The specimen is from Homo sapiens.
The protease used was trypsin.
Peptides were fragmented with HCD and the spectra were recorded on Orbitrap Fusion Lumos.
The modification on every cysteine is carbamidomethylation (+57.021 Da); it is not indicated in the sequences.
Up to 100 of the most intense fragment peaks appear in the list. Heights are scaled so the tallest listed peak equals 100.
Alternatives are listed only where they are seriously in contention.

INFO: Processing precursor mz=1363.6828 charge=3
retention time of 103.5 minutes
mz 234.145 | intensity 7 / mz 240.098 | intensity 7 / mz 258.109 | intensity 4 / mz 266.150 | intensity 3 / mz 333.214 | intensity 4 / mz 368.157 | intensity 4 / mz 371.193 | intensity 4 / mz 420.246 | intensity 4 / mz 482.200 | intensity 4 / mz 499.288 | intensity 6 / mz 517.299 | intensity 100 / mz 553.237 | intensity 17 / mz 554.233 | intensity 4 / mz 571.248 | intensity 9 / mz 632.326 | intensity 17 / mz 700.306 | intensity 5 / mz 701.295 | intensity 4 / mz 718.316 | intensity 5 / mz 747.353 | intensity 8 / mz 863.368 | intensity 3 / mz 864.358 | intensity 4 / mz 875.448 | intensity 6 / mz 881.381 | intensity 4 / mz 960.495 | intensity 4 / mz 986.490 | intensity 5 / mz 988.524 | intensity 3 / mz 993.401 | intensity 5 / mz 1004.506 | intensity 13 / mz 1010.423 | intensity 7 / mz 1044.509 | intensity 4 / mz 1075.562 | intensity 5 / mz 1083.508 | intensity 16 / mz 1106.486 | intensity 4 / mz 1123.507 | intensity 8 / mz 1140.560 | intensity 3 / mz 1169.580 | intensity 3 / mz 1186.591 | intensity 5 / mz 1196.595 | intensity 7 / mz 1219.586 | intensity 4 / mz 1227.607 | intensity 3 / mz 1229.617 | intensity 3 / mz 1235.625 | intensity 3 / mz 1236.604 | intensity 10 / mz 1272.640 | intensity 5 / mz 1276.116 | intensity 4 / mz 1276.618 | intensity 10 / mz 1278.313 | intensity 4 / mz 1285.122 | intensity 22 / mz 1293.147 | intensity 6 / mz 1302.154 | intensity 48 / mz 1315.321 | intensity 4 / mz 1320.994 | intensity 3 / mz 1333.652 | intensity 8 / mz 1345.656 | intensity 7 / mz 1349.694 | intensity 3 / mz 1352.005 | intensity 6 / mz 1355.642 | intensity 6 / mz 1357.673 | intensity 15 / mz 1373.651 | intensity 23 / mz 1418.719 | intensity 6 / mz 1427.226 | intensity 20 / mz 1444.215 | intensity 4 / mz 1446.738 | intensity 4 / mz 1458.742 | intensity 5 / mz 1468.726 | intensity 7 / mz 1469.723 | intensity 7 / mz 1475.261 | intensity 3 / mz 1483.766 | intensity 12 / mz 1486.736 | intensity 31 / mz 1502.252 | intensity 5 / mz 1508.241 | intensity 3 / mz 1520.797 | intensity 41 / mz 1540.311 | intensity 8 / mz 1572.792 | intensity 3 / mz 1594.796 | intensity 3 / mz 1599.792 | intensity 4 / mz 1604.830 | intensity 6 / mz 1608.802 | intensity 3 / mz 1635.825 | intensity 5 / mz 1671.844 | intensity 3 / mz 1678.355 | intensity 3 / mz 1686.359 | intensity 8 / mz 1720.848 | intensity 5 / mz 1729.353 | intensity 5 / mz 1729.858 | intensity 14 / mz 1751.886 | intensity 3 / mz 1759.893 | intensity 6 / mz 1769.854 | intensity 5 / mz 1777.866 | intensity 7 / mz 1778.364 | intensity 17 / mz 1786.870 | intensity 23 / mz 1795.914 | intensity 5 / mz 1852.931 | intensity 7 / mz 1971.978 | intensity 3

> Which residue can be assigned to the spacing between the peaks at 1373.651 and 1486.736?
A residue mass of 113.084, that of leucine or isoleucine (L/I), matches the observed gap of 113.085.

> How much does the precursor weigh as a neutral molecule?
It is 4088.027 Da, since (m/z − 1.00728) × 3 gives that value.

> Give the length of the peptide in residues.
Length: 35 residues.

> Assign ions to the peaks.
y2 234.145, b2-H2O 240.098, b2 258.109, y3 333.214, b3-H2O 368.157, internal PSVS 371.193, y4 420.246, b4-H2O 482.200, y5-H2O 499.288, y5 517.299, b5-H2O 553.237, b5 571.248, y6 632.326, b6-H2O 700.306, b6-NH3 701.295, b6 718.316, y7 747.353, b7-H2O 863.368, b7-NH3 864.358, y8 875.448, b7 881.381, y17++ 960.495, y9 988.524, b8-NH3 993.401, b8 1010.423, y10 1075.562, b9-NH3 1106.486, b9 1123.507, b19-H2O++ 1140.560, y11-NH3 1186.591, y21++ 1196.595, b20++ 1227.607, b21-H2O++ 1276.116, b21-NH3++ 1276.618, b21++ 1285.122, y23-H2O++ 1293.147, y23++ 1302.154, a11 1345.656, y24-H2O++ 1349.694, b11-H2O 1355.642, parent-H2O+++ 1357.673, b11 1373.651, y25-NH3++ 1418.719, y25++ 1427.226, y13-NH3 1446.738, a12 1458.742, b12-H2O 1468.726, b12-H2O isotope 1469.723, y26-NH3++ 1475.261, y26++ 1483.766, b12 1486.736, y14 1520.797, y27++ 1540.311, y28++ 1604.830, y15 1635.825, b28++ 1671.844, y29++ 1686.359, b29-NH3++ 1720.848, b29++ 1729.353, b29++ isotope 1729.858, y30++ 1759.893, b30-H2O++ 1777.866, b30-NH3++ 1778.364, b30++ 1786.870, b34++ 1971.978

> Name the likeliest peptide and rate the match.
EQQNAFYEILHLPNLTEEQRN[Deamidated]GFIQSLKDDPSVSK [high]